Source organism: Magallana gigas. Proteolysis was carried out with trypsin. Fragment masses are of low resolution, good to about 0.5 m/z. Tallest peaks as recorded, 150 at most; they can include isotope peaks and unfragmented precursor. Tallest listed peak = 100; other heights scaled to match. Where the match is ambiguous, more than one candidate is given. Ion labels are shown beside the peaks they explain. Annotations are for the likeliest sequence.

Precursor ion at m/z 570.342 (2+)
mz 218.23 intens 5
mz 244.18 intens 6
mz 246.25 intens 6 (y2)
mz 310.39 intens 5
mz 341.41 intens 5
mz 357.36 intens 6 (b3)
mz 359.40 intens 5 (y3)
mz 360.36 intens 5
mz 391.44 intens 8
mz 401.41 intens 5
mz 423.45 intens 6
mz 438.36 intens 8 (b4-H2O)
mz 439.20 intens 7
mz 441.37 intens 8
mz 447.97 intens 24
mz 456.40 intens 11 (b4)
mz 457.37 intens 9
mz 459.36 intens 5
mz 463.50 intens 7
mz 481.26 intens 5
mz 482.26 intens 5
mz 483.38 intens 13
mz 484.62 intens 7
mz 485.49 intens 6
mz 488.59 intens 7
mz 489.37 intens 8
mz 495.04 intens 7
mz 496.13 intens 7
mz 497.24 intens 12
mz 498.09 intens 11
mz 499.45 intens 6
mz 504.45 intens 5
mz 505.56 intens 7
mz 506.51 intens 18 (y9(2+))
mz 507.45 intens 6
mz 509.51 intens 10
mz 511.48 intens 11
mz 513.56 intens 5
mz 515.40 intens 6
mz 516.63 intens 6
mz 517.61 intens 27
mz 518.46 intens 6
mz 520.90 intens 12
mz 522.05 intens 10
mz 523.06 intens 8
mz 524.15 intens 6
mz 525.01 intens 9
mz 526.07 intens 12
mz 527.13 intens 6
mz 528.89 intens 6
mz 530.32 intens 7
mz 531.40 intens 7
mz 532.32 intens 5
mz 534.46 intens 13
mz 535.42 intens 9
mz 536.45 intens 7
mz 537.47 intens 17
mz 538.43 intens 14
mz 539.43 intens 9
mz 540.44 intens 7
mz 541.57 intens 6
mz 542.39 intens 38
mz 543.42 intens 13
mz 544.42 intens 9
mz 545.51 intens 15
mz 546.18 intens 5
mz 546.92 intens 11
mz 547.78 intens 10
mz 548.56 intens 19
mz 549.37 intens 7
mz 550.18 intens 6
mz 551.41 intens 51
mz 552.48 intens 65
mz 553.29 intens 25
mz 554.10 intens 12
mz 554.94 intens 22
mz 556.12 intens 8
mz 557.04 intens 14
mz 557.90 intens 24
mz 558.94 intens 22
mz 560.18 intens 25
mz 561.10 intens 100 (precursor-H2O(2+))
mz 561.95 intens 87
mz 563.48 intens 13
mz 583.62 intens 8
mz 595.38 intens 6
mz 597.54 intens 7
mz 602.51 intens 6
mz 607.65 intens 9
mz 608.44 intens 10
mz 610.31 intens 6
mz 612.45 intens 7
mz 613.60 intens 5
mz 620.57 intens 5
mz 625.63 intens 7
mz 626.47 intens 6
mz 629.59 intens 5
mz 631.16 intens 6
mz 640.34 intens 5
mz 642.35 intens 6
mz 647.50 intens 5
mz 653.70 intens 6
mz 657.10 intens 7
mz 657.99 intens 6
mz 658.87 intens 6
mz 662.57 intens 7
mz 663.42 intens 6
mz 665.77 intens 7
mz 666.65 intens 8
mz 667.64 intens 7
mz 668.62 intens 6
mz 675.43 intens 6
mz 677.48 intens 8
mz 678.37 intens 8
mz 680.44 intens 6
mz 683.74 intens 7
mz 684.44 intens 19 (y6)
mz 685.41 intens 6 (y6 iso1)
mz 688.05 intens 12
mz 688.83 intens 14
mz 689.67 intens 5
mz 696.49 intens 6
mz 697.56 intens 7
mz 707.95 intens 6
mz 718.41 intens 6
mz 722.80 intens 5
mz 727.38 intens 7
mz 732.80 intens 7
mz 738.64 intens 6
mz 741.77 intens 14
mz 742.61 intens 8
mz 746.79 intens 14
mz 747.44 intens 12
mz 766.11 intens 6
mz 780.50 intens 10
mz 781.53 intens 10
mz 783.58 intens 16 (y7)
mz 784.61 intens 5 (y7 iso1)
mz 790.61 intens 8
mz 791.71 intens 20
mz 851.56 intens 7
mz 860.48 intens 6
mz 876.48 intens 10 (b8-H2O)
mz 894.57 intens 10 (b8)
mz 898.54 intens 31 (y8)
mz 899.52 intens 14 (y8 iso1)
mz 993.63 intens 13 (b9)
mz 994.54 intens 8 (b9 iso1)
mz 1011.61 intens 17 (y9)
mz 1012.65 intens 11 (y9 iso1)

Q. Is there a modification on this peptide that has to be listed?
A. No modifications to list.

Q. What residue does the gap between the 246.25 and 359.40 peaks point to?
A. With a residue mass of 113.08, leucine or isoleucine (L/I) matches the gap of 113.15.

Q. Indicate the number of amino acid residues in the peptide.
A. Length: 10 residues.

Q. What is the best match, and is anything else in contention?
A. KIDVSTHLVK
Match probability: 0.99